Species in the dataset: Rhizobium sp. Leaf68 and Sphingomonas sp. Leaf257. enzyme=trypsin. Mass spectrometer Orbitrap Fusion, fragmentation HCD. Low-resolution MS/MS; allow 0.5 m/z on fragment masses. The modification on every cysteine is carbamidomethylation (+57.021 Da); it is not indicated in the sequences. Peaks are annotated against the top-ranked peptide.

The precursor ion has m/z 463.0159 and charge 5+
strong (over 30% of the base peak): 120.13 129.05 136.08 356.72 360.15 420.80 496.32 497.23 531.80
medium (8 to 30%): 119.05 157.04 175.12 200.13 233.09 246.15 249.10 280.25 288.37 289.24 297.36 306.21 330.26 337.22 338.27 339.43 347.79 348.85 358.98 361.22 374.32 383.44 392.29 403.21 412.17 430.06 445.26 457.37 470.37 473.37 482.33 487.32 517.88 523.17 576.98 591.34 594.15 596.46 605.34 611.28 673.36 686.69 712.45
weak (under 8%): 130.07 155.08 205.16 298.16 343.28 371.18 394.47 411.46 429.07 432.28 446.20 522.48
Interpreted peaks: 175.12 (y(1)), 246.15 (y(2)), 360.15 (y(3)), 497.23 (y(4)), 611.28 (y(5)), 712.45 (y(6)), 356.72 (y(6)++), 392.29 (y(7)++), 420.80 (y(8)++), 470.37 (y(9)++), 200.13 (b(2)), 432.28 (b(4)), 496.32 (b(8)++), 531.80 (b(9)++), 605.34 (b(10)++), 686.69 (b(11)++), 120.13 (imm(F)), 136.08 (imm(Y)), 361.22 (y(3) isotope)
Best hit: AKTMFCDHAFYVGATNHNAR
Confidence: 0.99
Modified residues: only the fixed ones | Chemical formula: C100H147N31O29S2 | Calculated monoisotopic mass: 2310.0422 Da | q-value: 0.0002 | Order taken from the database: A1-K2, T3-M4, F5-H8